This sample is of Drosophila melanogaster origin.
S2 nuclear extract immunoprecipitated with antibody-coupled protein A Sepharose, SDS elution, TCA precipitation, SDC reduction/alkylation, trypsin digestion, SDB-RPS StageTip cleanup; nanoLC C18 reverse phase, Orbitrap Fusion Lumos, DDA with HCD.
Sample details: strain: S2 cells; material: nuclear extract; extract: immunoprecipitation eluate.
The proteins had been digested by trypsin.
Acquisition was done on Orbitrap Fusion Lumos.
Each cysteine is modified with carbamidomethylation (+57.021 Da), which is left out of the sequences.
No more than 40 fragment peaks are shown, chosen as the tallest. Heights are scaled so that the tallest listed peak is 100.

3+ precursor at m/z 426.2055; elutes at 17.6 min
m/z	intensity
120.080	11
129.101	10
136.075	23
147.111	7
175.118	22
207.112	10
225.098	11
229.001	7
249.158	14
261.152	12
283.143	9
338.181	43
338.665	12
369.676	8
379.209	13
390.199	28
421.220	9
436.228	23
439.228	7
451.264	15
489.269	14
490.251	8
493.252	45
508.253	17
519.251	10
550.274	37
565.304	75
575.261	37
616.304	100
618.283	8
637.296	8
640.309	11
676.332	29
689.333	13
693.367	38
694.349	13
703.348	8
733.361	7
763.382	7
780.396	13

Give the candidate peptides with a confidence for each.
HSITSGGSGGGGFR
Estimated confidence: 0.99

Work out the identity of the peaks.
imm F (120.080); y1 (175.118); b2 (225.098); b6-H2O^2 (283.143); b3 (338.181); y8-H2O^2 (338.665); y3 (379.209); b4-H2O (421.220); y4 (436.228); b4 (439.228); y5 (493.252); b5-H2O (508.253); y6 (550.274); y7 (637.296); b7 (640.309)

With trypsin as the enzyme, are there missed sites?
None.

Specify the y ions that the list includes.
y1, y3, y4, y5, y6 and y7.

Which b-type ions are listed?
b2, b3, b4 and b7.

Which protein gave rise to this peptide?
RNA-binding protein Rsf1 (Rsf1, Q24491), residues 103 to 116.